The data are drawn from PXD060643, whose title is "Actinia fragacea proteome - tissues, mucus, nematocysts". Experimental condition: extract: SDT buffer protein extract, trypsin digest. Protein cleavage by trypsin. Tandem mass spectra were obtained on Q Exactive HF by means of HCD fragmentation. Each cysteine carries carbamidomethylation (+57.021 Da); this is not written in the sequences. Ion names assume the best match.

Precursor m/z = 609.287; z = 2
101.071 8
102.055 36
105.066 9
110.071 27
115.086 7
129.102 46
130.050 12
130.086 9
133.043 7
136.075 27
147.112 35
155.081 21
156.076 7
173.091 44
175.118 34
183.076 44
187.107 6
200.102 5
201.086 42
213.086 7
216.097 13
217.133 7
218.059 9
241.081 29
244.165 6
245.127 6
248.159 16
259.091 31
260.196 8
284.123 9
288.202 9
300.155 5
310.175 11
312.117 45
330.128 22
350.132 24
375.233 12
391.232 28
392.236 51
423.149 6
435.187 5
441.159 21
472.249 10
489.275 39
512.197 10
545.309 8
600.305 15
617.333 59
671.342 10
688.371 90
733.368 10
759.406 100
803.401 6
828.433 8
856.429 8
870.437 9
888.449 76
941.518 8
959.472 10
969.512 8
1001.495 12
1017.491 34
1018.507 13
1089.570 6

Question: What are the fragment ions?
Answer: 759.41 (y7) | 688.37 (y6) | 888.45 (y8) | 617.33 (y5) | 312.12 (b3-18) | 183.08 (b2-18) | 173.09 (a2) | 201.09 (b2) | 489.28 (y4) | 102.06 (a1) | 1017.49 (y9) | 175.12 (y1) | 259.09 (internal-EE) | 241.08 (internal-EE-18) | 330.13 (b3) | 441.16 (b4-18) | 600.31 (y5-17) | 375.23 (y3) | 671.34 (y6-17) | 512.20 (b5-18) | 472.25 (y4-17) | 870.44 (y8-18) | 288.20 (y2) | 101.07 (imm. Q) | 200.10 (internal-AQ)

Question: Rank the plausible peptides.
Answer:
- EAEEAAQNSLR [very strong]

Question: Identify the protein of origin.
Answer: Adenylate kinase 7-like (LOC116302742, A0A6P8IMA0, Actinia tenebrosa), residues 627 to 637.

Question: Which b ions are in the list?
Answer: b2 and b3.

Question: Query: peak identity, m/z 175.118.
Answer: m/z: 175.118 | Ion: y1 | Description: the last residue (R), charge 1+